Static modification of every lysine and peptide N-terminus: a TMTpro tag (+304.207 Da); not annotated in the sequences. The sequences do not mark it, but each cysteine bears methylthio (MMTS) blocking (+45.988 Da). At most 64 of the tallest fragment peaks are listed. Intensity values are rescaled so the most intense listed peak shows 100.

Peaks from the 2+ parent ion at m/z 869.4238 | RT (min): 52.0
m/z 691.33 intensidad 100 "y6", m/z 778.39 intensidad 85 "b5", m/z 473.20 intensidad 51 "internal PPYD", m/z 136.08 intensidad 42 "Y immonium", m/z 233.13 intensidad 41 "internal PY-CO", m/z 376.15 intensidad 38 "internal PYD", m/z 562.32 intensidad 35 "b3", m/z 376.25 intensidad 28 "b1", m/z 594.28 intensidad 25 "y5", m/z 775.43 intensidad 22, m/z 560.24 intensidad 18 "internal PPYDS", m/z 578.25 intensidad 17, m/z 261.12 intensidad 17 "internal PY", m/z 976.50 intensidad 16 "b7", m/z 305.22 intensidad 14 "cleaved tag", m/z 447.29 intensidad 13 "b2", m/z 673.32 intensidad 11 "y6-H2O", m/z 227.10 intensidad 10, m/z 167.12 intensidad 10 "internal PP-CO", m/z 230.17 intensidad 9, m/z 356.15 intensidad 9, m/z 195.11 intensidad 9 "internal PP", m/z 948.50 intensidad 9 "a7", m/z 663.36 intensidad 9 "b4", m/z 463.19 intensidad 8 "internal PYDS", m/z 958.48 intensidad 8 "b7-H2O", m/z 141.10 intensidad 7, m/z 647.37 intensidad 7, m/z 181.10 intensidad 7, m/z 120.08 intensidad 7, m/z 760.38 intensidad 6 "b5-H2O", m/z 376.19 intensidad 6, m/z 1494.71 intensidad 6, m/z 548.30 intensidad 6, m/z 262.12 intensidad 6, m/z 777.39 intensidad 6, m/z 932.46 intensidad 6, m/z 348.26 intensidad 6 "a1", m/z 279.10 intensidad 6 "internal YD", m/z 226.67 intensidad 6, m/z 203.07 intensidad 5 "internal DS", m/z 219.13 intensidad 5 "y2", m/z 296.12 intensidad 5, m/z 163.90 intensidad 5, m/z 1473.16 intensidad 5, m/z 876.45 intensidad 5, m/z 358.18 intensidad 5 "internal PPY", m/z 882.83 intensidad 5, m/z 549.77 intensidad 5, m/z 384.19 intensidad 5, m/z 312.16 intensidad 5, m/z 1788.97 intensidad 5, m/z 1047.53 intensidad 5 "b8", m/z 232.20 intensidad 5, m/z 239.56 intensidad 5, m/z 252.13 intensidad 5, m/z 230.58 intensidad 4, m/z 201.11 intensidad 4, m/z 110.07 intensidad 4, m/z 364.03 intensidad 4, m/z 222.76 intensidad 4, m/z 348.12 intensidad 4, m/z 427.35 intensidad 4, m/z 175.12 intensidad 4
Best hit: AADTDPTAPPYDSL (99%)
Modifications: only the fixed ones | Calculated mass: 1736.8430 Da | Intensity explained: 73% | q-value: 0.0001 | Protein: Cadherin-1 (CDH1, P12830) | Organism: Homo sapiens | Neutral mass: 1736.833 Da | Specificity: one end was not made by the enzyme

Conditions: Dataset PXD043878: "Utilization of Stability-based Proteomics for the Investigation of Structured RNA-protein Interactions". Sampled organism(s): Homo sapiens. Sample conditions: strain: LNCaP; material: nuclear lysate. Protease: trypsin. For these measurements the instrument was Orbitrap Exploris 480 and fragmentation was done by HCD.